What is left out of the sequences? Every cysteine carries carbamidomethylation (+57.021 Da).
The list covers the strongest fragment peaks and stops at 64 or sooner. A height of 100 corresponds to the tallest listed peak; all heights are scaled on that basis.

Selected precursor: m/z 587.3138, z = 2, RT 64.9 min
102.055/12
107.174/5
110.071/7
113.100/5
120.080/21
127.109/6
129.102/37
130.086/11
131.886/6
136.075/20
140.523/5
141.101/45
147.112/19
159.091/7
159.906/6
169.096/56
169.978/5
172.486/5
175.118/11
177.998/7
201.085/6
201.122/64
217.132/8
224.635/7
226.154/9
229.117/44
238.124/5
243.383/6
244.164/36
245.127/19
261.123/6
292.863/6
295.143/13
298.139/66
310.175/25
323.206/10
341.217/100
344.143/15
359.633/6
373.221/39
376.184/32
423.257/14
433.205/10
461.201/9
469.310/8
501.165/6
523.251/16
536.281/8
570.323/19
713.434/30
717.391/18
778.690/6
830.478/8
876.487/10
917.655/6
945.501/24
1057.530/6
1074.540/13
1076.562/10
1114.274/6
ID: PAEYPFKPPK
Confidence: 90%
Modifications: none
Formula: C58H84N12O14
Calculated monoisotopic mass: 1172.6230 Da
Precursor mass error: -8.5 ppm
Cleavages seen: 8 of 9
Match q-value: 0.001
From protein: E2 ubiquitin-conjugating enzyme (LOC116296149, A0A6P8I5F4)
Position in protein: 91-100
Neutral mass: 1172.613 Da
Labelled peaks:
* 147.112 = y(1)
* 244.164 = y(2)
* 341.217 = y(3)
* 469.310 = y(4)
* 713.434 = y(6)
* 876.487 = y(7)
* 1076.562 = y(9)
* 169.096 = b(2)
* 298.139 = b(3)
* 461.201 = b(4)
* 129.102 = y(1)-H2O
* 130.086 = y(1)-NH3
* 226.154 = y(2)-H2O
* 323.206 = y(3)-H2O
* 141.101 = a(2)
* 433.205 = a(4)
* 201.085 = int(AE)
* 217.132 = int(PF-CO)
* 245.127 = int(PF)
* 261.123 = int(YP)
* 373.221 = int(PFK)
* 536.281 = int(YPFK)
* 102.055 = Imm-E
* 120.080 = Imm-F
* 136.075 = Imm-Y

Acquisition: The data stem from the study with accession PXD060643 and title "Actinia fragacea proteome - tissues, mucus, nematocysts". The sample was taken from Actinia fragacea. Recorded for this sample: extract: SDT buffer protein extract, trypsin digest. Enzyme used for proteolysis: trypsin. The experiment used Q Exactive HF as its mass spectrometer.